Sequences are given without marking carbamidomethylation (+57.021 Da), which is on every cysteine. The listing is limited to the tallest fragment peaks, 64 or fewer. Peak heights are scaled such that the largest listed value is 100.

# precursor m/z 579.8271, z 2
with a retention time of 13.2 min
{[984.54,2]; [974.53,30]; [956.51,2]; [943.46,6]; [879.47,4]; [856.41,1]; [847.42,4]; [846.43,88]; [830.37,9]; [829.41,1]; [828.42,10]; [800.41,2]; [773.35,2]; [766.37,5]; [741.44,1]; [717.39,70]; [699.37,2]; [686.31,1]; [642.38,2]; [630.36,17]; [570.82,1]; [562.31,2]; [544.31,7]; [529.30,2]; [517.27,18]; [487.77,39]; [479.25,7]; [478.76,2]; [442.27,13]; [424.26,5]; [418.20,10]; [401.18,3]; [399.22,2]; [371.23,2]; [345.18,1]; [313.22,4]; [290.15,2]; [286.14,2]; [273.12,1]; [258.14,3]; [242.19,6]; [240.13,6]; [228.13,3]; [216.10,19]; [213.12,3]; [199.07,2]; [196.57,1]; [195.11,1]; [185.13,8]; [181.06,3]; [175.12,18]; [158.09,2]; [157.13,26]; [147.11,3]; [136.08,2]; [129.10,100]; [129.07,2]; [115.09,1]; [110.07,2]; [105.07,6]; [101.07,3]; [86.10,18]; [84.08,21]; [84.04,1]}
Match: ALKESLVQDR
Reliability: 0.99
Elemental formula: C49H87N15O17
Mass error: -0.7 ppm
Explained intensity: 71%
Bond coverage: 9 of 9
Protein's organism: Sordaria macrospora
Measured neutral mass: 1157.640 Da
Order not fixed by the main ion series: none
Fragment assignments:
- y1, 175.12
- y2, 290.15
- y3, 418.20
- y4, 517.27
- y5, 630.36
- y6, 717.39
- y7, 846.43
- y8, 974.53
- y8^2, 487.77
- y9^2, 544.31
- b2, 185.13
- b3, 313.22
- b4, 442.27
- b5, 529.30
- b6, 642.38
- b7, 741.44
- b7^2, 371.23
- b9, 984.54
- y1-NH3, 158.09
- y2-NH3, 273.12
- y3-NH3, 401.18
- y6-H2O, 699.37
- y7-H2O, 828.42
- y7-NH3, 829.41
- y8-H2O, 956.51
- y8-H2O^2, 478.76
- y8-NH3^2, 479.25
- b4-H2O, 424.26
- a2, 157.13
- prec-H2O^2, 570.82
- int(VQ), 228.13
- int(KE-H2O), 240.13
- int(LK), 242.19
- int(KE), 258.14
- int(KES), 345.18
- imm(E-H2O), 84.04
- imm(K-NH3), 84.08
- imm(L/I), 86.10
- imm(Q), 101.07

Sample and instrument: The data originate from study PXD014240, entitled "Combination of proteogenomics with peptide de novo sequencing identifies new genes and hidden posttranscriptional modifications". The sample comes from Sordaria macrospora. Conditions of this sample: strain: R19027 (wild type); genotype: wild type; genome: PRJNA391581; material: mycelium; time: 7 days; medium: BMM liquid medium; method: trypsin digestion, pH 8. Enzymatic digestion was performed using trypsin.